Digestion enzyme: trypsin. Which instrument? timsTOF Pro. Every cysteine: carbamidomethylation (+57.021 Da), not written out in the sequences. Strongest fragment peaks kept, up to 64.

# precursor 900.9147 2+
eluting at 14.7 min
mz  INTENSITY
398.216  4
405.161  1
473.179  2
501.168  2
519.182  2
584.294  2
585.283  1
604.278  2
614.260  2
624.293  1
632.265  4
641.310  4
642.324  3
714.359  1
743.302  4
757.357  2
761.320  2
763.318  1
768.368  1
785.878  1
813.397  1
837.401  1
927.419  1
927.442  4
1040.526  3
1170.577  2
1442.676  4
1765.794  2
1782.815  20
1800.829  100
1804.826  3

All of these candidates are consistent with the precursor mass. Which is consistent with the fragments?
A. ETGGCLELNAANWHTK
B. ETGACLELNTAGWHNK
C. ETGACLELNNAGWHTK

B fits best. Matches among the b and y ions: 2 for A, 13 for B and 10 for C.

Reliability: 99%
Annotated peaks: 398.216 [y3], 584.294 [y4], 641.310 [y5], 813.397 [y7], 927.442 [y8], 1040.526 [y9], 585.283 [y10(2+)], 1442.676 [y12], 757.357 [y13(2+)], 785.878 [y14(2+)], 519.182 [b5], 632.265 [b6], 761.320 [b7], 624.293 [y5-NH3], 501.168 [b5-H2O], 614.260 [b6-H2O], 743.302 [b7-H2O], 604.278 [a6], 1800.829 [precursor]